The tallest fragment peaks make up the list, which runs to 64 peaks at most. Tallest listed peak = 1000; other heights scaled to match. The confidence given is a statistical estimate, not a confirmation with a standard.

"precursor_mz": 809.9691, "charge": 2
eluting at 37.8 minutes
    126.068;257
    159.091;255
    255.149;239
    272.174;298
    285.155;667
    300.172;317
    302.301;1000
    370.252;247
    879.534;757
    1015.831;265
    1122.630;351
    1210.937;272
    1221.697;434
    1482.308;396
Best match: LGNLVNEPLPAVVQR 90%
Calculated monoisotopic mass: 1617.9202 Da | Precursor error: +2.1 ppm | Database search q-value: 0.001 | Species: Rhizopus oryzae | Precursor neutral mass: 1617.924 Da
Labelled peaks:
ion	m/z
b3	285.155
y8	879.534
y10	1122.630
y11	1221.697

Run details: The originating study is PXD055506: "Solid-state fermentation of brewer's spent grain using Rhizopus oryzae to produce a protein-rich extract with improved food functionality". Species listed for the study: Hordeum vulgare and Rhizopus arrhizus. Conditions of this sample: treatment: solid-state fermentation with Rhizopus oryzae; material: brewer's spent grain. Protease for the digest: trypsin. The mass spectrometer used was Q Exactive HF, with HCD as the fragmentation method.